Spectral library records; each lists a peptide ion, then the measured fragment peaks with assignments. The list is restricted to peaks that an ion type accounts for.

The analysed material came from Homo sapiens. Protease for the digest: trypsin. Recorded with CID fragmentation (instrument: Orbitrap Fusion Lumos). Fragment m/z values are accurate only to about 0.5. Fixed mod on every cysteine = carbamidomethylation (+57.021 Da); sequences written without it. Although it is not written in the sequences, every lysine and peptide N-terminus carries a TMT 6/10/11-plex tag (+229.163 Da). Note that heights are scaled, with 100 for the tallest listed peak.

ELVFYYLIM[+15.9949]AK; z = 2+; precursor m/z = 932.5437
376.15	41	y1
472.18	62	b2
571.22	89	b3
594.24	41	y3
718.34	76	b4
820.36	48	y5
881.44	77	b5
983.39	41	y6
1044.41	60	b6
1146.49	51	y7
1157.41	71	b7
1270.54	68	b8
1293.55	100	y8
1392.72	49	y9
Chance of being right: 99%